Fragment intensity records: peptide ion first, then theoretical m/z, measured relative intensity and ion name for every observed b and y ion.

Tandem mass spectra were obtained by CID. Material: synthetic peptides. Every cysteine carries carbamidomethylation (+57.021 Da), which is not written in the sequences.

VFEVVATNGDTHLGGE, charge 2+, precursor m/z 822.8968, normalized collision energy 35
247.144/50 b2
262.103/40 y3
375.187/80 y4
376.187/290 b3
393.175/20 y8++
450.196/10 y9++
475.255/430 b4
500.720/10 y10++
512.246/130 y5
536.239/20 y11++
574.324/430 b5
585.773/40 y12++
613.294/200 y6
635.307/80 y13++
635.807/190 b12++
645.361/430 b6
692.349/290 b13++
699.828/140 y14++
720.859/160 b14++
728.321/380 y7
746.408/220 b7
749.370/719 b15++
773.363/60 y15++
785.342/440 y8
860.451/150 b8
899.385/549 y9
917.473/110 b9
1000.433/769 y10
1032.500/110 b10
1071.470/999 y11
1133.547/110 b11
1170.539/500 y12
1269.607/120 y13
1270.606/230 b12
1383.690/130 b13
1398.650/60 y14
1440.712/50 b14
1497.733/10 b15

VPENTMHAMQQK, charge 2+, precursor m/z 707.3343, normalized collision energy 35
275.171/10 y2
326.171/10 b3
403.230/40 y3
440.214/20 b4
534.270/100 y4
541.262/30 b5
544.752/120 y9++
570.252/40 b10++
605.308/170 y5
609.274/130 y10++
634.282/100 b11++
657.800/999 y11++
672.302/60 b6
742.366/220 y6
809.361/110 b7
873.407/120 y7
880.398/100 b8
974.455/100 y8
1011.439/130 b9
1088.498/110 y9
1139.497/150 b10
1217.540/90 y10
1267.556/100 b11

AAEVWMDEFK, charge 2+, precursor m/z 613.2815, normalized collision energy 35
272.124/250 b3
294.181/70 y2
371.193/270 b4
423.224/60 y3
428.189/30 y6++
538.251/250 y4
542.244/200 y8++
557.272/220 b5
577.763/30 y9++
669.291/350 y5
688.312/130 b6
803.339/60 b7
855.371/999 y6
932.382/70 b8
954.439/340 y7
1079.450/70 b9
1083.482/130 y8

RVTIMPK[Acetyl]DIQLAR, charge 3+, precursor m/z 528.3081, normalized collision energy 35
175.119/10 y1
246.156/20 y2
256.177/10 b2
300.695/20 y5++
357.224/10 b3
358.208/20 y6++
359.240/40 y3
434.757/80 b7++
443.261/20 y7++
470.309/120 b4
487.299/60 y4
491.788/999 y8++
548.813/70 b9++
557.308/40 y9++
600.383/40 y5
601.349/500 b5
612.842/30 b10++
669.384/70 b11++
698.402/10 b6
704.903/70 b12++
715.410/140 y6
868.507/20 b7
982.568/80 y8
983.534/30 b8

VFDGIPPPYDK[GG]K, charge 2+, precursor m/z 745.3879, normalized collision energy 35
362.171/30 b3
389.251/20 y2
419.193/40 b4
479.753/90 y7++
504.278/170 y3
532.277/230 b5
622.320/10 y10++
629.329/20 b6
672.335/10 b11++
695.854/20 y11++
726.382/20 b7
764.394/10 y5
861.446/30 y6
958.499/999 y7
1101.525/10 b10
1128.605/10 y9
1243.632/10 y10
1343.663/10 b11

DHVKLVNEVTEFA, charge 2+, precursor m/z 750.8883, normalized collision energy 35
237.123/60 y2
253.093/60 b2
352.162/80 b3
366.166/20 y3
467.214/60 y4
468.251/20 b8++
480.257/30 b4
517.785/50 b9++
566.282/60 y5
568.309/90 b10++
575.311/50 y10++
593.341/40 b5
624.845/110 y11++
632.830/859 b11++
692.409/669 b6
693.375/220 y12++
695.325/40 y6
706.364/999 b12++
806.452/50 b7
809.368/80 y7
908.436/20 y8
935.495/90 b8
1021.520/20 y9
1034.563/310 b9
1135.611/110 b10
1149.615/60 y10
1248.683/70 y11
1264.653/140 b11

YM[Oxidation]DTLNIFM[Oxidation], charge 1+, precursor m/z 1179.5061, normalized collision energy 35
426.206/90 y3
527.181/30 b4
540.249/150 y4
640.265/90 b5
653.333/110 y5
754.308/270 b6
867.392/999 b7
869.407/70 y7
1014.460/749 b8
1016.443/10 y8

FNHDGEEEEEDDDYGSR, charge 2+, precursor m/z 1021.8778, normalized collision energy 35
319.172/10 y3
399.178/30 b3
479.680/20 b8++
482.236/340 y4
514.204/70 b4
571.226/10 b5
597.263/180 y5
700.269/70 b6
712.290/210 y6
827.317/150 y7
829.311/90 b7
891.306/999 b15++
948.344/70 y16++
956.359/160 y8
958.354/110 b8
1085.402/160 y9
1087.396/90 b9
1214.444/170 y10
1216.439/80 b10
1331.466/110 b11
1343.487/190 y11
1446.493/110 b12
1472.530/40 y12
1529.551/360 y13
1561.520/210 b13
1644.578/220 y14
1724.583/30 b14
1781.604/30 b15

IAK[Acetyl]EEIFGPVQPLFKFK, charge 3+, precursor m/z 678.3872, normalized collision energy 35
294.181/10 y2
355.234/160 b3
390.244/40 y6++
422.276/20 y3
465.750/10 b8++
484.277/40 b4
514.277/20 b9++
552.334/80 y9++
569.345/20 y4
580.845/100 y10++
613.319/40 b5
654.379/170 y11++
710.921/120 y12++
726.403/50 b6
775.443/340 y13++
779.481/170 y6
839.964/899 y14++
873.472/60 b7
907.540/40 y7
925.017/999 y15++
930.493/60 b8
960.535/519 y16++
1103.661/20 y9
1126.614/10 b10
1160.683/30 y10
1254.673/10 b11

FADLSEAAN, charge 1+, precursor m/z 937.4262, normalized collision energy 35
334.140/20 b3
404.178/20 y4
447.224/30 b4
491.210/30 y5
534.256/30 b5
604.294/30 y6
663.298/160 b6
719.321/30 y7
734.336/420 b7
805.373/999 b8